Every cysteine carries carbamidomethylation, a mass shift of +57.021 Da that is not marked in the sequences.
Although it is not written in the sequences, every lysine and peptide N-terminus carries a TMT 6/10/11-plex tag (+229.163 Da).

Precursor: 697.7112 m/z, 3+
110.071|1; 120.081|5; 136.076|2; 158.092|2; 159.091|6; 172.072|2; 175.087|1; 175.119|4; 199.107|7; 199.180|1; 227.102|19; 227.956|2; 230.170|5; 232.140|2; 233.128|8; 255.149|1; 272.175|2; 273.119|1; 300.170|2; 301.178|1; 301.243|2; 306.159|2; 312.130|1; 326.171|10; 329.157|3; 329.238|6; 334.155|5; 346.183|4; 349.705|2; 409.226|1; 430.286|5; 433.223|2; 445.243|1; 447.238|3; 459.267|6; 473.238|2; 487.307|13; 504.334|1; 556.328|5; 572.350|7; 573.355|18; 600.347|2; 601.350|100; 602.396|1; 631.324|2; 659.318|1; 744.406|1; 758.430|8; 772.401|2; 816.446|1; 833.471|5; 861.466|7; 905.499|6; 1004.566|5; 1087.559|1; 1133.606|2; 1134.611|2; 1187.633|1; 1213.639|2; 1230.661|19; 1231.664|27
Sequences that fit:
1. VTGNPYPEVFWLINGR | 99%
PTMs: only the fixed ones | Chemical formula: C96[13C]4H148N23[15N]O25 | Mass error: -1.6 ppm | Backbone bonds with an ion: 14 of 15 | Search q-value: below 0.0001 | Protein's organism: Drosophila melanogaster | Precursor neutral mass: 2090.112 Da | Residues whose order the peaks leave open: P5-Y6
Interpreted peaks: 175.119 is y1; 232.140 is y2; 346.183 is y3; 459.267 is y4; 572.350 is y5; 758.430 is y6; 905.499 is y7; 1004.566 is y8; 1133.606 is y9; 1230.661 is y10; 329.238 is b1; 430.286 is b2; 487.307 is b3; 601.350 is b4; 861.466 is b6; 1087.559 is b8; 158.092 is y1-17; 329.157 is y3-17; 1213.639 is y10-17; 301.243 is a1; 573.355 is a4; 833.471 is a6; 172.072 is int(GN); 199.107 is int(PE-28); 227.102 is int(PE); 272.175 is int(WL-28); 273.119 is int(TGN); 300.170 is int(WL); 306.159 is int(FW-28); 326.171 is int(PEV); 334.155 is int(FW); 433.223 is int(VFW); 447.238 is int(FWL); 473.238 is int(PEVF); 659.318 is int(PEVFW); 772.401 is int(PEVFWL); 120.081 is immonium F; 136.076 is immonium Y; 159.091 is immonium W; 230.170 is tag ion; 1134.611 is y9 13C; 1231.664 is y10 13C

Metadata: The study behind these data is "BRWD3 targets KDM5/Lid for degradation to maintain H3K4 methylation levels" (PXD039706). Biological source: Drosophila melanogaster. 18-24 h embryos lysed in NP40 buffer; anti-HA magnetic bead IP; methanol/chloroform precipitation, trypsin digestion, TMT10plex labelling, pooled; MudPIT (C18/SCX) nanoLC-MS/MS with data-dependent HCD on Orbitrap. Recorded for this sample: material: embryos; time: 18-24 h after egg laying; extract: anti-HA immunoprecipitation; mixed conditions: BRWD3-HA IP and Oregon-R control IP, 3 replicates each. Protein cleavage by trypsin. Acquired on Orbitrap Fusion with HCD.